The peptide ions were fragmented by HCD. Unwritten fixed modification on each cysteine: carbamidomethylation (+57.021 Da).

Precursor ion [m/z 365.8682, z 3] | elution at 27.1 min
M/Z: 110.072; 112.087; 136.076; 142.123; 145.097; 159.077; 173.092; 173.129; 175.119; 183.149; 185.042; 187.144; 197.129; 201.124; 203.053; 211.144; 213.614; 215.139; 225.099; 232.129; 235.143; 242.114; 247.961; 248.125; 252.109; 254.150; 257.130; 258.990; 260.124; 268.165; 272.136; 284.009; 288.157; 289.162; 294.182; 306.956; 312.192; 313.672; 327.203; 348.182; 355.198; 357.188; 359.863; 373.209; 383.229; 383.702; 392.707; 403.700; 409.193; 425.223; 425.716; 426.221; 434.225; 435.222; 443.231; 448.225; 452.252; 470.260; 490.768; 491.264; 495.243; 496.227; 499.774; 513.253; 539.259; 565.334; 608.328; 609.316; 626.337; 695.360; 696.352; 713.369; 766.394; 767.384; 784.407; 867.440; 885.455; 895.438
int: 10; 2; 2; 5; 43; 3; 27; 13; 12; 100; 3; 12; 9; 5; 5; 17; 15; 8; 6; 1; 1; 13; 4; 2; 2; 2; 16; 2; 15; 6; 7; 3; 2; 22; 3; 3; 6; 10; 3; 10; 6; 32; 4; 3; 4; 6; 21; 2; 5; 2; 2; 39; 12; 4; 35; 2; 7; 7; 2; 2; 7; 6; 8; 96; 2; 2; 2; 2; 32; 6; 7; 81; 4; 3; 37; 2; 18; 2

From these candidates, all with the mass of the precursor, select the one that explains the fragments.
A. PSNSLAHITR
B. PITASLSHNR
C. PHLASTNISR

Answer: B

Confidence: firm, 99%
Identified fragments:
- a2, 183.149
- y4, 513.253
- y6, 713.369
- int TA-CO, 145.097
- y3, 426.221
- y7, 784.407
- y8++, 443.231
- y5, 626.337
- y6++, 357.188
- int TA, 173.092
- y2, 289.162
- y7++, 392.707
- y8, 885.455
- b2, 211.144
- y4++, 257.130
- int TAS, 260.124
- y3++, 213.614
- int TAS-H2O, 242.114
- int SL-CO, 173.129
- int IT-CO, 187.144
- y1, 175.119
- y8-H2O++, 434.225
- y5++, 313.672
- immonium H, 110.072
- y6-H2O++, 348.182
- int IT-H2O, 197.129
- int IT, 215.139
- y9++, 499.774
- b5-H2O, 452.252
- b5, 470.260
- y2-NH3, 272.136
- y4-H2O, 495.243
- y4-NH3, 496.227
- y7-H2O++, 383.702
- y6-H2O, 695.360
- b3, 312.192
- int SH, 225.099
- y3-NH3, 409.193
- int SL, 201.124
- precursor-H2O+++, 359.863
- y7-H2O, 766.394
- b4, 383.229
- int ITAS, 373.209
- b3-H2O, 294.182
- int AS, 159.077
- y7-NH3, 767.384
- y8-H2O, 867.440
- y9-H2O++, 490.768
- y5-NH3, 609.316
- y5-H2O, 608.328
- b6-H2O, 565.334
- int HN, 252.109
- immonium R-NH3, 112.087
- y4-H2O++, 248.125
- int SLS, 288.157
- y9-NH3++, 491.264